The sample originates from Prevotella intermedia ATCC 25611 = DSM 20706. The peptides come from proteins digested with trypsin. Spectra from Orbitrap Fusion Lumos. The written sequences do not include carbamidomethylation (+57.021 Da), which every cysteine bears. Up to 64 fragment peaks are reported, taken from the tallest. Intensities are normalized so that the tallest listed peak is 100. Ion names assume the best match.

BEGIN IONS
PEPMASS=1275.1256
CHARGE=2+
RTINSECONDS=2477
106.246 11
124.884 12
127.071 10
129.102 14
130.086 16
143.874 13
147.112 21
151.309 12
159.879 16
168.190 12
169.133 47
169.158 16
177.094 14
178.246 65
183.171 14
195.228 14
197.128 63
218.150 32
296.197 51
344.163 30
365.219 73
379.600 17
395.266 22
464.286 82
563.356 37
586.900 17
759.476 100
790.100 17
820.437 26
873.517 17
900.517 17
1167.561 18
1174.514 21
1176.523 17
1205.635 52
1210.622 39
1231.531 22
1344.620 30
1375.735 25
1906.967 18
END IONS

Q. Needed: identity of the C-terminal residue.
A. Lysine, K.

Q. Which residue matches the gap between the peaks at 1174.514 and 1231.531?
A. The separation is 57.017, consistent with glycine (G) at residue mass 57.021.

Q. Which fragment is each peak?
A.
m/z 129.102: y1-H2O
m/z 130.086: y1-NH3
m/z 147.112: y1
m/z 169.133: a2
m/z 197.128: b2
m/z 218.150: y2
m/z 296.197: b3
m/z 344.163: PVM(ox) internal
m/z 365.219: y3
m/z 395.266: PVVV internal
m/z 464.286: y4
m/z 563.356: y5
m/z 759.476: y7
m/z 873.517: y8
m/z 1174.514: b12
m/z 1205.635: y11
m/z 1231.531: b13
m/z 1344.620: b14
m/z 1375.735: y13

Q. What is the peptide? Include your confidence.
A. VPVM(ox)SNSGSGNQGICATNPVVVFAK
Reliability: 98%

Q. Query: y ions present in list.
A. y1, y2, y3, y4, y5, y7, y8, y11 and y13.

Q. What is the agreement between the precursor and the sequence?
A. The calculated m/z is 1275.1280, so the error is -1.9 ppm.

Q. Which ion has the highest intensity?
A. The peak at m/z 759.476 is assigned to y7, which represents the last 7 residues (PVVVFAK), charge 1+.

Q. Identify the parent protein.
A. UPF0597 protein CLI71_04110 (CLI71_04110, A0A2A6EGP1), residues 260 to 284; the same sequence is also encoded elsewhere (other genes: 11).